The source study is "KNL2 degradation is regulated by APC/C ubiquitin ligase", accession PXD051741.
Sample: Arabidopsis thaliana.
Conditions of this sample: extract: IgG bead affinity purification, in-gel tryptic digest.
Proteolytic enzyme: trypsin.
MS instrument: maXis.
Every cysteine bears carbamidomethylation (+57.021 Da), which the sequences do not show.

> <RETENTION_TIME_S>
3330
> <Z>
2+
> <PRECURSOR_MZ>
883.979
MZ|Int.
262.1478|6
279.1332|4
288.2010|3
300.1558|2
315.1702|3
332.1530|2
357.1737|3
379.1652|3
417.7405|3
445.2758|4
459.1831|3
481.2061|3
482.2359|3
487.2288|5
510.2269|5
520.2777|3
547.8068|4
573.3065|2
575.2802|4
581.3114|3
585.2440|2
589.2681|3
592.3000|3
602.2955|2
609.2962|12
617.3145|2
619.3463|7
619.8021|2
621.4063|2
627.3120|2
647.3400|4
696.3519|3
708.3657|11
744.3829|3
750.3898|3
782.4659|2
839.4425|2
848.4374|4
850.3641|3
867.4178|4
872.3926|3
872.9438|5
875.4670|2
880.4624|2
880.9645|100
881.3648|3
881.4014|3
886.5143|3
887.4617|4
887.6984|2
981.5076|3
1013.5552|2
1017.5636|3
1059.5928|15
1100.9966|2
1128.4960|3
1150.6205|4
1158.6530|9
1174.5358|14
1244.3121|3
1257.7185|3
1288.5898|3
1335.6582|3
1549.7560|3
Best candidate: TVGDHVVPLVMPFVEK
Posterior probability: 90%
Chemical formula: C82H131N19O22S
Theoretical neutral mass: 1765.9437 Da
Explained intensity: 22%
Bonds covered: 5 of 15
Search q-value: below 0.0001
Peak annotations: a5 at 482.2359, b5 at 510.2269, b6 at 609.2962, y5 at 619.3463, b7 at 708.3657, y6 at 750.3898, precursor-NH3++ at 875.4670, b10 at 1017.5636, y9 at 1059.5928, y10 at 1158.6530, y11 at 1257.7185